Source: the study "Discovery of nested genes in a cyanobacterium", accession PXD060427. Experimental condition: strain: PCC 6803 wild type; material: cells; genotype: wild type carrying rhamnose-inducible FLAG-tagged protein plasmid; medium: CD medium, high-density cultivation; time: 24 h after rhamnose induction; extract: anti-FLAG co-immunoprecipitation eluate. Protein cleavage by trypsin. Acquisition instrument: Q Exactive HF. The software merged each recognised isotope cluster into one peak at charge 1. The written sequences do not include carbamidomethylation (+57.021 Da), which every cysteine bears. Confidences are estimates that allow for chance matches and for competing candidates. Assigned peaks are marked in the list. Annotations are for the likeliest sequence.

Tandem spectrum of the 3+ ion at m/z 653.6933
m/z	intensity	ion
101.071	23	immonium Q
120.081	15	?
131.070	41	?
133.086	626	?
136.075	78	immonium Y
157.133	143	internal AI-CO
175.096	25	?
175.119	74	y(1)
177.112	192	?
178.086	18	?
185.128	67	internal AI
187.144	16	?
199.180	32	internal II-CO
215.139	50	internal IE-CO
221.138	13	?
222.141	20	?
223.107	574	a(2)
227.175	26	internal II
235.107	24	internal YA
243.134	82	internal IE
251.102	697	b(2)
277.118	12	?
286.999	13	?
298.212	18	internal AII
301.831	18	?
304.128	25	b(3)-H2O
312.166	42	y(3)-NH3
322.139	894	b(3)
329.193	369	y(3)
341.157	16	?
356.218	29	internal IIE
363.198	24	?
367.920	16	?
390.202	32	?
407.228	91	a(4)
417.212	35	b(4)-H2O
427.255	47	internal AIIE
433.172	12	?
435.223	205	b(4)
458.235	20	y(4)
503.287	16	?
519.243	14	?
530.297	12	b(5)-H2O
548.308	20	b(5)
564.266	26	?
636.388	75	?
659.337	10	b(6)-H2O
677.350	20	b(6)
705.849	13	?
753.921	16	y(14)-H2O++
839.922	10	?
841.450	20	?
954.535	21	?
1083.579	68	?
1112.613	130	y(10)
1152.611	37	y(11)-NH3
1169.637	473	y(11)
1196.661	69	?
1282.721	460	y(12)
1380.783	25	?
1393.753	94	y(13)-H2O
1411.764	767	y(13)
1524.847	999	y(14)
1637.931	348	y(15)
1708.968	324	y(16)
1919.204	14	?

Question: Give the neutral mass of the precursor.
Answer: Take the m/z, subtract 1.00728, multiply what remains by 3, and you get 1958.058 Da.

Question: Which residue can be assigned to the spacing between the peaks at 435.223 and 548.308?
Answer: Delta = 113.085; match: leucine or isoleucine (L/I) (residue mass 113.084).

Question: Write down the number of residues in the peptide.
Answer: 18 residues in total.

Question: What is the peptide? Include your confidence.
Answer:
- SYAIIEIGGTQIRVEPGR (confidence 99%)

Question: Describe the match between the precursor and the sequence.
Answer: Expected m/z 653.6935; deviation -0.2 ppm.